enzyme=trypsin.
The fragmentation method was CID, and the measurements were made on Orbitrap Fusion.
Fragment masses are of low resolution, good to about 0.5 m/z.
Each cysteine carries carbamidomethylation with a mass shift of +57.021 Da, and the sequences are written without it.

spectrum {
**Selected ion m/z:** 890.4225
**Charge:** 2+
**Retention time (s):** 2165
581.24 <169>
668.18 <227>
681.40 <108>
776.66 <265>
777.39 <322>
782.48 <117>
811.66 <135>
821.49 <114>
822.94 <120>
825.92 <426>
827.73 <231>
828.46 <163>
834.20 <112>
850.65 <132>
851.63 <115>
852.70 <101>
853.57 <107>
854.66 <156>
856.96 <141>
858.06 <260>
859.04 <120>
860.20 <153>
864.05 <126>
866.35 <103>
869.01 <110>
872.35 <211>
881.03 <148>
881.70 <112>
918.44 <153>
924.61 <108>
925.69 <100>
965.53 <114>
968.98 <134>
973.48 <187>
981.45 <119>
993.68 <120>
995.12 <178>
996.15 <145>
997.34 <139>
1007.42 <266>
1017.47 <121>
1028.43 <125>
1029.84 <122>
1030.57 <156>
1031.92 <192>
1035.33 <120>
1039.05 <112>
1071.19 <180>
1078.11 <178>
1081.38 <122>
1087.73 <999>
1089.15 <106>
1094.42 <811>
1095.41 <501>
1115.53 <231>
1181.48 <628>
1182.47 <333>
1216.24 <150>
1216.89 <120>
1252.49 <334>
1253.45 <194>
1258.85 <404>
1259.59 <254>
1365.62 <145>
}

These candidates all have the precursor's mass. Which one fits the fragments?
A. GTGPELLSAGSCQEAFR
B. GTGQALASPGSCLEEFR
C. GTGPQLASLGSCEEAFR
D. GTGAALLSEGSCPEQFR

Answer: B
Matching the b and y ions to the spectrum gives 4 for A, 9 for B, 4 for C and 3 for D.

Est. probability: 99%
Fragment ions: {"581.24": "b7-H2O", "881.70": "precursor-H2O++", "1094.42": "y9", "1095.41": "y9 isotope", "1181.48": "y10", "1182.47": "y10 isotope", "1252.49": "y11", "1253.45": "y11 isotope", "1365.62": "y12"}